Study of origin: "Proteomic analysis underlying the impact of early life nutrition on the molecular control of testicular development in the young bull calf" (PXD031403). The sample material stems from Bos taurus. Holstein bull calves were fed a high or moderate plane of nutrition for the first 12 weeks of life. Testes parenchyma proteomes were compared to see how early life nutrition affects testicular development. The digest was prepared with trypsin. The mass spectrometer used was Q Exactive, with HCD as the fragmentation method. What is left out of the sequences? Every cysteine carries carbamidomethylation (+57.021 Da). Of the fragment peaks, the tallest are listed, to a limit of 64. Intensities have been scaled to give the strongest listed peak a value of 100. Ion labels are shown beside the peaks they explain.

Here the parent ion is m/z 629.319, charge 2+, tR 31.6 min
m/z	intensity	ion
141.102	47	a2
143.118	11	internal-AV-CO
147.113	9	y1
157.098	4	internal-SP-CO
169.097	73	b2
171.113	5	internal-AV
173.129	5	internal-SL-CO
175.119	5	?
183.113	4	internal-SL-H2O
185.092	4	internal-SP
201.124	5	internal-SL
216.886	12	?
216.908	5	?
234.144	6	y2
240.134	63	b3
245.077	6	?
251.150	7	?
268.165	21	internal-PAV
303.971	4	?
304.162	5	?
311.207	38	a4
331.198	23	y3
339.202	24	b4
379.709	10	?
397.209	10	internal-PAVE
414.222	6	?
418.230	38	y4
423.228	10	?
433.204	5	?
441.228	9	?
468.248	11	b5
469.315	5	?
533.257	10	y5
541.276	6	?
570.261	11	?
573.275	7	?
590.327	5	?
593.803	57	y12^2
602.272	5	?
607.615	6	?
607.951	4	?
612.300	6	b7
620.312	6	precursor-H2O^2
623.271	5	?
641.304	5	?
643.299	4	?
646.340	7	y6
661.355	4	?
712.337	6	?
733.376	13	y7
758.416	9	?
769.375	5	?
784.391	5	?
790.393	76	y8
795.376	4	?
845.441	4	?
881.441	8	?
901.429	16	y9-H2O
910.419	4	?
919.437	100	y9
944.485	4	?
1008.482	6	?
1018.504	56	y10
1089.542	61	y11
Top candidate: APAVEGSLDSPSK
Confidence: 99%
Modified residues: none
Molecular formula: C53H88N14O21
Matched intensity: 79%
Bond coverage: 12 of 12
Neutral mass: 1256.623 Da
Looks chimeric with: KFEEFQTDM(ox)AAHEER (3+), giving y1 (175.119), y2 (304.162), y3 (433.204), y4 (570.261), y5 (641.304), y6 (712.337)